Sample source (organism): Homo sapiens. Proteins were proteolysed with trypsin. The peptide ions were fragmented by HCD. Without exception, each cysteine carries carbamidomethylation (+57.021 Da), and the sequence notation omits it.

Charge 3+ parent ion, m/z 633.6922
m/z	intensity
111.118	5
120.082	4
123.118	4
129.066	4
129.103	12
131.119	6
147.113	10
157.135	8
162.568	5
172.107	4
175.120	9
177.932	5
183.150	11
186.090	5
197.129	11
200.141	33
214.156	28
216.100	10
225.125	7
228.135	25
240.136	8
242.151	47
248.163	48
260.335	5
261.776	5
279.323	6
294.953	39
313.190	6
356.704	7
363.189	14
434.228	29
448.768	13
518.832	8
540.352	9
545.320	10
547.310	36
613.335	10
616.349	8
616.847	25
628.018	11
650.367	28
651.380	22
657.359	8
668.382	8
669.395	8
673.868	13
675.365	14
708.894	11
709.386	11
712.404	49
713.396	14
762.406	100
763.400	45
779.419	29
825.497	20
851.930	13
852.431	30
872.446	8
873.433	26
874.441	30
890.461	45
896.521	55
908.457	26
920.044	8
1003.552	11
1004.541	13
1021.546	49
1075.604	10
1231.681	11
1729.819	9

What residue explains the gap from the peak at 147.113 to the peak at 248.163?
The spacing comes out at 101.050. That corresponds to threonine (T), residue mass 101.048.

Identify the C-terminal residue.
Lysine [K].

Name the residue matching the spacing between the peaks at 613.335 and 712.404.
Gap: 99.069 | Match: valine (V) | Residue mass: 99.068

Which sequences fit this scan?
* NLEKQVLALQSQLADTK - 0.99

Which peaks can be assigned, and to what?
y1-H2O 129.103; y1 147.113; a2 200.141; LQ-CO internal 214.156; QS internal 216.100; b2 228.135; LQ internal 242.151; y2 248.163; ALQ internal 313.190; b6++ 356.704; y3 363.189; y4 434.228; b8++ 448.768; y5 547.310; b5 613.335; parent-NH3+++ 628.018; y6-H2O 657.359; b12-NH3++ 668.382; y6 675.365; b6 712.404; y7 762.406; b7 825.497; y8-H2O 872.446; y8-NH3 873.433; y8 890.461; b8 896.521; y9 1003.552

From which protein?
Myosin-10 (MYH10, P35580), residues 1361 to 1377.

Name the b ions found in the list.
b2, b5, b6, b7 and b8.